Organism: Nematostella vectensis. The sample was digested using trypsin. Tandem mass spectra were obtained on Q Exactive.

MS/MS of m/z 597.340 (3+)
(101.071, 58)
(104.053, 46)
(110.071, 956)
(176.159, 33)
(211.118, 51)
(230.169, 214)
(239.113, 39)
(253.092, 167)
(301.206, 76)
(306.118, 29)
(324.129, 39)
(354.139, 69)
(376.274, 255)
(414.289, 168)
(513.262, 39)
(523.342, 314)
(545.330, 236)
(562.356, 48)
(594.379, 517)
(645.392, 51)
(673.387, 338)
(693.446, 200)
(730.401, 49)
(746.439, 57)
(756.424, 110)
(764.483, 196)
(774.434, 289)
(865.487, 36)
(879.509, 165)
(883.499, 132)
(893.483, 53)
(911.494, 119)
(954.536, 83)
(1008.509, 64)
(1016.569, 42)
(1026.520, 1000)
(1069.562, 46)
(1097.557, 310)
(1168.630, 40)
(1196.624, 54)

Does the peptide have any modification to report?
Yes. Present: a TMT 6/10/11-plex tag on the N-terminus and a TMT 6/10/11-plex tag on K12.

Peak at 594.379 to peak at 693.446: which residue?
That is a gap of 99.067, so it matches valine (V) (residue mass 99.068).

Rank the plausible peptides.
[TMT6plex]-ALMQTHDAVAFK[TMT6plex]
Estimated probability: 0.99
Other contenders: none

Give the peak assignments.
  101.071 imm Q
  104.053 imm M
  110.071 imm H
  211.118 internal TH-CO
  230.169 intact tag
  239.113 internal TH
  253.092 internal HD
  301.206 b1
  324.129 internal HDA
  354.139 internal THD
  376.274 y1
  414.289 b2
  523.342 y2
  545.330 b3
  594.379 y3
  645.392 a4
  673.387 b4
  693.446 y4
  746.439 a5
  756.424 b5-H2O
  764.483 y5
  774.434 b5
  879.509 y6
  883.499 a6
  893.483 b6-H2O
  911.494 b6
  1008.509 b7-H2O
  1016.569 y7
  1026.520 b7
  1069.562 a8
  1097.557 b8
  1168.630 a9
  1196.624 b9

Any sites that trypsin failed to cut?
Missed cleavages: none.

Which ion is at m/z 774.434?
Ion: b5. m/z: 774.434. Corresponds to the first 5 residues (ALMQT), charge 1+.

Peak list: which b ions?
b1, b2, b3, b4, b5, b6, b7, b8 and b9.

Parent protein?
Membrane palmitoylated protein 2 (NEMVEDRAFT_v1g116416, A7SFE0), residues 68 to 79.